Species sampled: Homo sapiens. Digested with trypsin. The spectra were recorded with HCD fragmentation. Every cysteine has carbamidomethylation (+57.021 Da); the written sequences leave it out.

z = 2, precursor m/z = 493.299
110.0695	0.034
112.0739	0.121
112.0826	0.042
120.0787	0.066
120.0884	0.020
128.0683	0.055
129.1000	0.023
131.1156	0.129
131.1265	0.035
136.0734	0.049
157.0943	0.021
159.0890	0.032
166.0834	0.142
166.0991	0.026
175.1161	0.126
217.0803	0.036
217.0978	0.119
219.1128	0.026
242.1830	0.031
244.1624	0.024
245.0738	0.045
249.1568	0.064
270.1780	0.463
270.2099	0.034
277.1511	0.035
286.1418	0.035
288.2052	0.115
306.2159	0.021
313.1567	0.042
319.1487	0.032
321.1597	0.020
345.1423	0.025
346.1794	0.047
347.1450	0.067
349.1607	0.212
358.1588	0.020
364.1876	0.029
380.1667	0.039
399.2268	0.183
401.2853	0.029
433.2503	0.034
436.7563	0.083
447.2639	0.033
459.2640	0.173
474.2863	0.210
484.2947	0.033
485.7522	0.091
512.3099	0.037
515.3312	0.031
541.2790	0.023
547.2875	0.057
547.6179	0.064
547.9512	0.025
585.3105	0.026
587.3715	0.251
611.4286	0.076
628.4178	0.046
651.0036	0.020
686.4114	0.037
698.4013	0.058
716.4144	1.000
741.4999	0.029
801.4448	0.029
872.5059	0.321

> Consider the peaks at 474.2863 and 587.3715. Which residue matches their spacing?
The residue mass of leucine or isoleucine (L/I) is 113.0841, which matches the gap of 113.0852.

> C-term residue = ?
Arginine (R).

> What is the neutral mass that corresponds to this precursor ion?
That works out to 984.583 Da: (m/z − 1.00728) × 2.

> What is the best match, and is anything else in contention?
LRELWLR
Confidence in the match: 90%

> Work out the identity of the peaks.
159.09 is Imm-W; 175.12 is y1; 288.21 is y2; 436.76 is y6++; 474.29 is y3; 484.29 is precursor-H2O++; 512.31 is b4; 587.37 is y4; 698.40 is b5; 716.41 is y5; 872.51 is y6

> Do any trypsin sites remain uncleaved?
The number of missed sites is 1: after R2.

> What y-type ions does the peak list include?
y1, y2, y3, y4, y5 and y6.

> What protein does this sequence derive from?
Leucine-rich repeat-containing protein 4 (LRRC4, Q9HBW1), residues 149 to 155; number of other genes with the same peptide: 1.

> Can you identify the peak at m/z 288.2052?
The peak at m/z 288.2052 is y2: the last 2 residues (LR), charge 1+.